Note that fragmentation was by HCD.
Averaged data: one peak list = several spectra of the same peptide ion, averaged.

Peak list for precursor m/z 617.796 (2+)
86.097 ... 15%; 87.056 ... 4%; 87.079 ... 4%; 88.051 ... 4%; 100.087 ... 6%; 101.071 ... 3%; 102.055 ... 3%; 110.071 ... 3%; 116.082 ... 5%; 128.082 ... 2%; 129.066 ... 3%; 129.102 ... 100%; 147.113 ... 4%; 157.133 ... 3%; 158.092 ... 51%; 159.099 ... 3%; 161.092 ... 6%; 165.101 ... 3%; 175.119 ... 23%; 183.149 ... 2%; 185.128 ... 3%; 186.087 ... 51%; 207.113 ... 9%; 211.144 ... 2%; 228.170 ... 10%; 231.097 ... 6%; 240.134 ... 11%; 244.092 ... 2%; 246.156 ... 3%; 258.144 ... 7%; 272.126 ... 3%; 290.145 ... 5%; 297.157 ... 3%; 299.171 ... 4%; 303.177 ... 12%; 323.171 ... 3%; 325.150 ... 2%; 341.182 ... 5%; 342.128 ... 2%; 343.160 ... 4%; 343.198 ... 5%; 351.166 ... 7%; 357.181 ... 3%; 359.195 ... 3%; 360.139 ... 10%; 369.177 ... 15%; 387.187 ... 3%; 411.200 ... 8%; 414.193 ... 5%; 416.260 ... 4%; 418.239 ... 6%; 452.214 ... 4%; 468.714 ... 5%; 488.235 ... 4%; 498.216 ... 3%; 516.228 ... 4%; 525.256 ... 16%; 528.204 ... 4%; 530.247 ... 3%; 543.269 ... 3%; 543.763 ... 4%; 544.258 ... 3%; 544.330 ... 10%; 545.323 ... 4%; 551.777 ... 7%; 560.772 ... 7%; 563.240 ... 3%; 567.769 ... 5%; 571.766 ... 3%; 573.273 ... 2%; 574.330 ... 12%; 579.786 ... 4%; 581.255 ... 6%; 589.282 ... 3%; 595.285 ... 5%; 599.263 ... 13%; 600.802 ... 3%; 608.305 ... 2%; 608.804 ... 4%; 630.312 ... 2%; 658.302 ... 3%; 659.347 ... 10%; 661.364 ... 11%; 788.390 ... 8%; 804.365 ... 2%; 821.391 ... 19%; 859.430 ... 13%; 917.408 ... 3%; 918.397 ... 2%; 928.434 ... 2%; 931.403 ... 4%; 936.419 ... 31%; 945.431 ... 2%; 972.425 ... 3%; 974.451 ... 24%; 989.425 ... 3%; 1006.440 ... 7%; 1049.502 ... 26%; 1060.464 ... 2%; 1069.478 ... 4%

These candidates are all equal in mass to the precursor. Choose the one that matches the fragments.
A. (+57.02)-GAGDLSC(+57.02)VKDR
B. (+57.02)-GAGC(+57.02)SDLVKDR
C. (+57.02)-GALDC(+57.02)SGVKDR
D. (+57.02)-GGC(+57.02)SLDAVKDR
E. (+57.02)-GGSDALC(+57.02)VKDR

Answer: C

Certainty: 0.99
Matched peaks: b2 (186.087), a2 (158.092), y8 (936.419), y9 (1049.502), y1 (175.119), y7 (821.391), y9 2+ (525.256), L/I immonium (86.097), y5 (574.330), y6 (661.364), internal VK (228.170), y7 2+ (411.200), y10 2+ (560.772), y3 (418.239), internal VKD (343.198), y8 2+ (468.714), y2 (290.145), b4 (414.193), a1 (87.056), b3 (299.171), internal AL (185.128), internal AL-CO (157.133), b10 (1060.464), y7-NH3 (804.365)